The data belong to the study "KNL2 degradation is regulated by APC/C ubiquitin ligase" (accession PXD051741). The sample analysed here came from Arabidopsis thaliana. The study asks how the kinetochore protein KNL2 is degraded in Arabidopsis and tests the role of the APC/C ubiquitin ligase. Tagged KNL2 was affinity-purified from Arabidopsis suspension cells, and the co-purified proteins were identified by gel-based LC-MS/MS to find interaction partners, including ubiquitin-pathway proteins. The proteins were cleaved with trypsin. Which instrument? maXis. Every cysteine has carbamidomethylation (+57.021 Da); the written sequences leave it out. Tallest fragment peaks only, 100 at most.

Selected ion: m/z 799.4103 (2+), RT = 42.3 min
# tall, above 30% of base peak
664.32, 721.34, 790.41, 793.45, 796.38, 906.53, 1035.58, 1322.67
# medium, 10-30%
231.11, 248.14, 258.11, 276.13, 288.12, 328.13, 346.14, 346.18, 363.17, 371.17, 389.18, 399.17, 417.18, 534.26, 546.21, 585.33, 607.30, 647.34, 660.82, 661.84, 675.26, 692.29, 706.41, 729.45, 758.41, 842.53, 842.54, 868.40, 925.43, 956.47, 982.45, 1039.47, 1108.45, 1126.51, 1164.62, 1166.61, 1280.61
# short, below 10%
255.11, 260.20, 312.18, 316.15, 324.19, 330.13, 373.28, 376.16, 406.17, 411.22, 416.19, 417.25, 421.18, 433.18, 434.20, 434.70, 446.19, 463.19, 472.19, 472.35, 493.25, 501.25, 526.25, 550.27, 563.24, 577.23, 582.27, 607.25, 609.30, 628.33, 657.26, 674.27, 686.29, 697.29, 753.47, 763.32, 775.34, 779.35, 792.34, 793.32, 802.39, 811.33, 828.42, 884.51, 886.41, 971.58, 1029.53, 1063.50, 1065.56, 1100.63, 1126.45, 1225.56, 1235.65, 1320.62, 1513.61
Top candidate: QFSAEEISSM[+15.9949]VLIK (firm, 99%)
Precursor mass error: -0.5 ppm
Explained intensity: 45%
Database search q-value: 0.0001
Order not shown by the fragments: Q1-F2, S9-M10, I13-K14
Annotation: a2 248.14, y2 260.20, b2 276.13, int SAE 288.12, b3-NH3 346.14, b3 363.17, y3 373.28, b4-H2O 416.19, b4-NH3 417.18, b4 434.20, y4 472.35, b5-NH3 546.21, b5 563.24, y12 2+ 661.84, b6-H2O 674.27, b6-NH3 675.26, b6 692.29, y6 706.41, y7-CH4SO 729.45, parent-H2O 2+ 790.41, y7 793.45, y8-CH4SO 842.53, y8 906.53, y9-CH4SO 971.58, y9 1035.58, y10-CH4SO 1100.63, b10-H2O 1108.45, y10 1164.62, b11 1225.56, y11 1235.65, b12-H2O 1320.62, y12 1322.67
Another precursor seems to contribute: GGGFGGGSSFGGGSGFSGGGFGGGGFGGGR, charge 3, m/z 800.34; its peaks: y4 346.18, b5 376.16, b6 433.18, y5 493.25, y6 550.27, y7 607.30, y8 664.32, y9 721.34, b10 811.33, y10 868.40, y11 925.43, y12 982.45, y13 1039.47, y14 1126.51